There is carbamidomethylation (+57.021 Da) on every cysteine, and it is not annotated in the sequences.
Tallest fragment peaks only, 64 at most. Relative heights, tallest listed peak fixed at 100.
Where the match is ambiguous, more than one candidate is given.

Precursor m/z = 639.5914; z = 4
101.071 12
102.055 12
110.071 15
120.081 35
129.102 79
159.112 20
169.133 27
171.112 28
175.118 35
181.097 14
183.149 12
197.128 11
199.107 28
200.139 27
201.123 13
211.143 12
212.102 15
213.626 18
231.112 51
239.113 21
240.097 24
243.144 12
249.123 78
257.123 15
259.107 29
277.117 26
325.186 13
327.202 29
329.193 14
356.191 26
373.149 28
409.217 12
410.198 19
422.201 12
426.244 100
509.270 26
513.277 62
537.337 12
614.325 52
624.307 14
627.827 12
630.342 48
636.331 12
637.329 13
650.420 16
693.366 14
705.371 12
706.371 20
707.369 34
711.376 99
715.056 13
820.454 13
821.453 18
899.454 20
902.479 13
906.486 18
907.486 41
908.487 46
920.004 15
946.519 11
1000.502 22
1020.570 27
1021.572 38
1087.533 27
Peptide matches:
#1 EFNPTKPLLSVNKSTSTPTSPGPR	probable, 90%
PTMs: none
Chemical formula: C112H183N31O37
Bonds covered: 11 of 23
Source protein: Ataxin-2-like protein (ATXN2L, Q8WWM7)
Protein positions: 665-688
Neutral mass: 2554.336 Da
Fragment matches: 102.055 (a1), 120.081 (imm. F), 171.112 (int. PT-CO), 175.118 (y1), 181.097 (int. PT-H2O), 183.149 (int. PL-CO), 199.107 (int. PT), 201.123 (int. LS), 211.143 (int. PL), 212.102 (int. NP), 213.626 (y4^2), 243.144 (int. NK), 249.123 (a2), 259.107 (b2-H2O), 277.117 (b2), 327.202 (int. PTK), 329.193 (y3), 356.191 (y7^2), 373.149 (b3-H2O), 409.217 (y4-NH3), 426.244 (y4), 513.277 (y5), 537.337 (int. PTKPL), 614.325 (y6), 650.420 (int. PTKPLL), 693.366 (y7-H2O), 711.376 (y7), 899.454 (y9), 920.004 (y18^2), 1000.502 (y10), 1087.533 (y11)

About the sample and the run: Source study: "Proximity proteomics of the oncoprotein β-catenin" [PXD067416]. The biological material was derived from Homo sapiens. The sample: strain: HEK293T; material: cells, streptavidin pull-down of biotinylated proteins; treatment: biotin; dose: 500 µM biotin; time: 3 h biotin labelling; medium: DMEM with 10% fetal bovine serum. For digestion, trypsin was used. Instrument: LTQ Orbitrap Velos, HCD.